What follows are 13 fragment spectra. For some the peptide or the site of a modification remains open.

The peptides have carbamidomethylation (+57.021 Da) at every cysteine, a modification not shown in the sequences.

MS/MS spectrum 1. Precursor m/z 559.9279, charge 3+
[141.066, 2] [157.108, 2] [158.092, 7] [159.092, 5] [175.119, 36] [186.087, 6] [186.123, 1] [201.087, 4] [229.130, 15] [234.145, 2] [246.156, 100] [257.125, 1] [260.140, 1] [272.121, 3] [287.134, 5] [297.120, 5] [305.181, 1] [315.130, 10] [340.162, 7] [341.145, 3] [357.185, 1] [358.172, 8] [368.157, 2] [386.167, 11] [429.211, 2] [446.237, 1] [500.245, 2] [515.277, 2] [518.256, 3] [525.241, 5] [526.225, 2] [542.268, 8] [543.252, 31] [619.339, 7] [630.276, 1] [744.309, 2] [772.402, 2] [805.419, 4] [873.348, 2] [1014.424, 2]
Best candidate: KEEDQNEWSNLASK, probability 0.90
Mods: none; Formula: C70H108N20O28; Precursor error: -1.4 ppm
Matched peaks:
- 234.145: y2
- 305.181: y3
- 619.339: y6
- 805.419: y7
- 630.276: b5
- 744.309: b6
- 873.348: b7
- 515.277: y5-NH3
- 159.092: immonium W

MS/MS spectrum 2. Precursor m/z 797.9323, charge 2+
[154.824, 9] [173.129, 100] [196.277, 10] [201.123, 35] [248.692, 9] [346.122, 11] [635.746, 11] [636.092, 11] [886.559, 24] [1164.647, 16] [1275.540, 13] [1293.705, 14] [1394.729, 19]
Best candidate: SLTEDYSLILEALK, probability 0.90
Mods: none; Formula: C72H119N15O25; Precursor error: -0.1 ppm
Matched peaks:
- 886.559: y8
- 1164.647: y10
- 1293.705: y11
- 1394.729: y12
- 201.123: b2
- 173.129: a2
- 346.122: TED internal

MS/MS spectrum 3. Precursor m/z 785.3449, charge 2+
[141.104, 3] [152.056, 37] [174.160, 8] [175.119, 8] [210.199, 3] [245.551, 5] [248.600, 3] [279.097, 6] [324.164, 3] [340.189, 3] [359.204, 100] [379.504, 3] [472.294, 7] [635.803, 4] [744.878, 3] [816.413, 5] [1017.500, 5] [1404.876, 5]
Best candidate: (-17.03)-QYYDSNDQTLPSR, probability 0.90
Mods: cyclisation to pyroglutamate on the N-terminus; Formula: C67H96N18O26; Precursor error: +0.6 ppm
Matched peaks:
- 175.119: y1
- 359.204: y3
- 472.294: y4
- 816.413: y7
- 1017.500: y9
- 279.097: YD internal

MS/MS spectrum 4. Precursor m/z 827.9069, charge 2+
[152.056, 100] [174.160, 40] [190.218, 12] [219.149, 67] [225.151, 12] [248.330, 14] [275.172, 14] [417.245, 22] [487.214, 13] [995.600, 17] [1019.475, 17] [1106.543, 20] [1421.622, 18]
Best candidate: VFTNSAQDFIDAAQK, probability 0.60
Matched peaks:
- 275.172: y2
- 417.245: y4
- 1106.543: y10
- 219.149: a2

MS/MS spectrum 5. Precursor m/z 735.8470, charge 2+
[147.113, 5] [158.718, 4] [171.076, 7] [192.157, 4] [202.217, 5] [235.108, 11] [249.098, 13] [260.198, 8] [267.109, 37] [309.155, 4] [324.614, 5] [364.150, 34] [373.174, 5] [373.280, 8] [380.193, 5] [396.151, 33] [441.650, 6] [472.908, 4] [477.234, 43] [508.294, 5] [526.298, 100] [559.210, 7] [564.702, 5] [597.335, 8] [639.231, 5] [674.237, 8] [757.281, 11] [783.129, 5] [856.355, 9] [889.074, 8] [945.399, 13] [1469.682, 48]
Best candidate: (+42.01)-SHEYDTVAPPNAK, probability 0.99
Mods: acetylation on the N-terminus; Formula: C64H95N17O23; Precursor error: +0.5 ppm
Matched peaks:
- 147.113: y1
- 526.298: y5
- 597.335: y6
- 267.109: b2
- 396.151: b3
- 559.210: b4
- 674.237: b5
- 945.399: b8
- 249.098: b2-H2O
- 757.281: b6-H2O
- 309.155: PPN internal
- 380.193: APPN internal

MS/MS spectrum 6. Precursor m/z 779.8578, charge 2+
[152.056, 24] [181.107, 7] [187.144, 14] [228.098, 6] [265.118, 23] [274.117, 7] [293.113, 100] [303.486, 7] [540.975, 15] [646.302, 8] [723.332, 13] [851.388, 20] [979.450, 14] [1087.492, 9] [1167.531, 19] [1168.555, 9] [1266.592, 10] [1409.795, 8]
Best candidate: YEVSTGAGASECISK, probability 0.90
Mods: only the fixed ones; Formula: C64H103N17O26S; Precursor error: +1.9 ppm
Matched peaks:
- 723.332: y6
- 851.388: y8
- 979.450: y10
- 1167.531: y12
- 1266.592: y13
- 293.113: b2
- 265.118: a2

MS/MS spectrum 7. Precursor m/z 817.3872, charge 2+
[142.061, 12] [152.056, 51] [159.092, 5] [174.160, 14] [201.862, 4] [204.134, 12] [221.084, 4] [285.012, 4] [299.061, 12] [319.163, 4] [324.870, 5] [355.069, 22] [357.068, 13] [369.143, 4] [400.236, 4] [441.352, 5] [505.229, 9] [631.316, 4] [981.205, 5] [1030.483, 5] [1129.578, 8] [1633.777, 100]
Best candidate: (-17.03)-QDRLEEYLVADDGK, probability 0.90
Mods: cyclisation to pyroglutamate on the N-terminus; Formula: C70H108N18O27; Precursor error: -2.0 ppm
Matched peaks:
- 204.134: y2
- 319.163: y3
- 505.229: y5
- 1030.483: b8
- 1633.777: prec

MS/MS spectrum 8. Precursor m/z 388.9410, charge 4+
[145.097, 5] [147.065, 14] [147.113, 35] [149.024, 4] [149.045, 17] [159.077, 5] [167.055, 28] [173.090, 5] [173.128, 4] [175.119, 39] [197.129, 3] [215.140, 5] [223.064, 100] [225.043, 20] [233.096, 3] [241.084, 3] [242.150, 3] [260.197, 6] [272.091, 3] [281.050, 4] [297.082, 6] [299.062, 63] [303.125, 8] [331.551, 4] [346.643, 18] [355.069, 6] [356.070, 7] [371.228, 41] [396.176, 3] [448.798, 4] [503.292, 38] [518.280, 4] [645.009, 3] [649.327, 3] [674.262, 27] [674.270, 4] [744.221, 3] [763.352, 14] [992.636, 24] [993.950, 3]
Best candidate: HNHTDSVLMEEIK, probability 0.99
Mods: none; Formula: C65H105N19O23S; Precursor error: -0.2 ppm
Matched peaks:
- 147.113: y1
- 260.197: y2
- 518.280: y4
- 649.327: y5
- 303.125: b5++
- 346.643: b6++
- 396.176: b7++
- 371.228: y3-H2O
- 674.262: b6-H2O

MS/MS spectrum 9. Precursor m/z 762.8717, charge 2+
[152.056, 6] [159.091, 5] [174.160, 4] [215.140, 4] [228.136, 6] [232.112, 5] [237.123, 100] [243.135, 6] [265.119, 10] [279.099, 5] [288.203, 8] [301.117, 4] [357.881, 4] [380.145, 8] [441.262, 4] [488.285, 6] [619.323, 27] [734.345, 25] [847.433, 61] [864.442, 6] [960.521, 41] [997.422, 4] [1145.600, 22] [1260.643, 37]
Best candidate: TYDGQLLDMAELR, probability 0.99
Mods: none; Formula: C65H105N17O23S; Precursor error: -0.1 ppm
Matched peaks:
- 288.203: y2
- 488.285: y4
- 619.323: y5
- 734.345: y6
- 847.433: y7
- 960.521: y8
- 1145.600: y10
- 1260.643: y11
- 265.119: b2
- 380.145: b3
- 237.123: a2
- 215.140: EL-CO internal
- 243.135: EL internal
- 279.099: YD internal
- 301.117: DGQ internal

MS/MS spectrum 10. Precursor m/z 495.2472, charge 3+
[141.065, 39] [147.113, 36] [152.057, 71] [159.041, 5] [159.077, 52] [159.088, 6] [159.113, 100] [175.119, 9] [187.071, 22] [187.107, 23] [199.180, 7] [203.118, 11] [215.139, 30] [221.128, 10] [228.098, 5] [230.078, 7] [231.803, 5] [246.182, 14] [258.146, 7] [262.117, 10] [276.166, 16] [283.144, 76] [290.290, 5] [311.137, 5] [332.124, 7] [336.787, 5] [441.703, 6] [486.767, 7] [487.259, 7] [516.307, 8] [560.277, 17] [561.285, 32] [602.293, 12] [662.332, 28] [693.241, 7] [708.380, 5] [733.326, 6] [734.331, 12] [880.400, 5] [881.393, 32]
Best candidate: SVASSAATFTAEDVK, probability 0.90
Mods: none; Formula: C63H102N16O25; Precursor error: -0.3 ppm
Matched peaks:
- 147.113: y1
- 246.182: y2
- 561.285: y5
- 662.332: y6
- 187.107: b2
- 258.146: b3
- 159.113: a2

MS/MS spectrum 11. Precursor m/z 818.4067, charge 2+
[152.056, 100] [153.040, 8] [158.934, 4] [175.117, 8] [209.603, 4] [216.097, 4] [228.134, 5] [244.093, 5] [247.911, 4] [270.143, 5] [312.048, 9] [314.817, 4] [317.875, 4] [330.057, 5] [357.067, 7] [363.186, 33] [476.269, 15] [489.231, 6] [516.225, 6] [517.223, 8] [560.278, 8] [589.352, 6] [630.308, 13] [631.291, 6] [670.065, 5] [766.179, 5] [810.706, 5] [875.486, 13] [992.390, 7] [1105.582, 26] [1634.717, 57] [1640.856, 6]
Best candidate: SSINETETNALISEK, probability 0.90
Mods: none; Formula: C67H114N18O29; Precursor error: -0.6 ppm
Matched peaks:
- 363.186: y3
- 476.269: y4
- 589.352: y5
- 875.486: y8
- 1105.582: y10
- 270.143: b3-H2O

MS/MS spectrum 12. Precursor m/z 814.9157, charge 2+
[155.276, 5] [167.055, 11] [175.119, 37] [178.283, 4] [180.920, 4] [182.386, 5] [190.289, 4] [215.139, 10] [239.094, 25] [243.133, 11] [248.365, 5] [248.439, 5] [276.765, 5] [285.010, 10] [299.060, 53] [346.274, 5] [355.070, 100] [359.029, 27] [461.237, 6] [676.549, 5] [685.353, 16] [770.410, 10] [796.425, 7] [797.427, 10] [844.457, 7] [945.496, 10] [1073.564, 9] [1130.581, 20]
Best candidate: LEQQGGATAAQLEANK, probability 0.90
Mods: none; Formula: C67H113N21O26; Precursor error: +0.2 ppm
Matched peaks:
- 461.237: y4
- 844.457: y8
- 945.496: y9
- 1073.564: y11
- 1130.581: y12
- 243.133: b2
- 685.353: y6-NH3
- 215.139: a2

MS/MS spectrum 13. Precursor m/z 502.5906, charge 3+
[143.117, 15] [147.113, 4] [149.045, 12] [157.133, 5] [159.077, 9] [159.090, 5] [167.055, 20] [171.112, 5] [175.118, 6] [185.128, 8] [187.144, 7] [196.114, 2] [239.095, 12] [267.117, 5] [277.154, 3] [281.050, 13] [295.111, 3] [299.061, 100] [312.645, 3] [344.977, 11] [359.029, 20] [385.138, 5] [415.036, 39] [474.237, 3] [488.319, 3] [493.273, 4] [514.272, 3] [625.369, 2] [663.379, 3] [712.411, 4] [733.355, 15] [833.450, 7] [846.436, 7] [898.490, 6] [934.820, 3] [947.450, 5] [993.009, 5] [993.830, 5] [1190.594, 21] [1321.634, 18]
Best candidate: IAMYEWSHLTVR, probability 0.99
Mods: none; Formula: C69H104N18O18S; Precursor error: +0.2 ppm
Matched peaks:
- 175.118: y1
- 488.319: y4
- 712.411: y6
- 898.490: y7
- 514.272: y8++
- 1190.594: y9
- 1321.634: y10
- 185.128: b2
- 157.133: a2
- 159.090: immonium W

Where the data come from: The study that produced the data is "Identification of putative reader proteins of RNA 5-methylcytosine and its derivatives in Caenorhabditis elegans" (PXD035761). Biological source: Caenorhabditis elegans. Digestion of the proteins employed trypsin. Acquired on Q Exactive. Fragments with a clear isotope pattern were recalculated as singly charged ions.